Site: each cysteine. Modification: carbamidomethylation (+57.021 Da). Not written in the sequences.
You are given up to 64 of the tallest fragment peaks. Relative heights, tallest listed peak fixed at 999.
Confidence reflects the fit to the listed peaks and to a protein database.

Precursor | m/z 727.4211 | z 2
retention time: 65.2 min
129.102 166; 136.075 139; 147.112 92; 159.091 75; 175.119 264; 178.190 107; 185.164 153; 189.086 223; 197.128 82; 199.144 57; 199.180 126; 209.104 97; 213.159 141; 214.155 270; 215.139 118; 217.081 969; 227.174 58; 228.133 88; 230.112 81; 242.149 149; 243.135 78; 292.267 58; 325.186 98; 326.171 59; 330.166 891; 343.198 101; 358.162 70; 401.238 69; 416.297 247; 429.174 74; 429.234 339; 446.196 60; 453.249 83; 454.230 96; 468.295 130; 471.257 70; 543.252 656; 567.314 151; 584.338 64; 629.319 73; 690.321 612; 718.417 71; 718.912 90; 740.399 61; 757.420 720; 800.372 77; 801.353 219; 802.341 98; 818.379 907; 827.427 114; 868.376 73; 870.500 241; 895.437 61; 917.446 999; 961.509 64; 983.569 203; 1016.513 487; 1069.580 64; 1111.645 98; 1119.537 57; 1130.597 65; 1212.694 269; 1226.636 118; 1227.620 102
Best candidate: QITQLLPEDLRK
Match confidence: almost certain, 99%
Molecular formula: C64H112N18O20
Precursor error: -1.6 ppm
Matched intensity: 26%
Backbone bonds with an ion: 7 of 11
Protein: 5'-deoxynucleotidase HDDC2 (HDDC2, Q7Z4H3)
Protein's organism: Homo sapiens
Observed mass: 1452.828 Da
Residues the ladder does not order: Q1-I2, P7-D9, L10-R11
Peak identities: 129.102 y1-H2O | 147.112 y1 | 214.155 a2 | 242.149 b2 | 325.186 b3-H2O | 326.171 b3-NH3 | 343.198 b3 | 358.162 EDL internal | 416.297 y3 | 453.249 b4-H2O | 454.230 b4-NH3 | 471.257 b4 | 567.314 b5-NH3 | 584.338 b5 | 718.417 p-H2O^2 | 718.912 p-NH3^2 | 740.399 y6-NH3 | 757.420 y6 | 870.500 y7 | 1111.645 y9 | 1212.694 y10

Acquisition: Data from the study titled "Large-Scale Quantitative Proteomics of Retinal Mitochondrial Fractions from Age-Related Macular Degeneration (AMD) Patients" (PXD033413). Organism: Homo sapiens. Enzymatic digestion was performed using trypsin. What were the spectra measured on? Orbitrap Fusion Lumos.